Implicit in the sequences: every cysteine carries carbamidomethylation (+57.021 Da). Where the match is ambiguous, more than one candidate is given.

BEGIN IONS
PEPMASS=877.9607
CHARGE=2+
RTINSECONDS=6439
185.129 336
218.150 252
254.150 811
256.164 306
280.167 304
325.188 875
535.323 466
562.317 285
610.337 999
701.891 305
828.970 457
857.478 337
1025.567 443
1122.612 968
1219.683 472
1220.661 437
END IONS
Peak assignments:
b2	185.129
y2	218.150
b3	256.164
b6-H3PO4	535.323
y12++	610.337
p-H3PO4++	828.970
y8	857.478
y10	1025.567
y11	1122.612
y12	1219.683
Top hit: ALALS[Phospho]PPPAPSNDLLAK
Probability: 90%
Precursor error: +3.0 ppm
Bonds covered: 7 of 16
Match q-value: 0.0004
Protein: Protein lin-9 (lin-9, P30630)
Protein's organism: Caenorhabditis elegans
Precursor neutral mass: 1753.907 Da

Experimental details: Source organism: Caenorhabditis elegans. The sample was digested using trypsin. Fragment spectra were generated by HCD and measured on Q Exactive HF.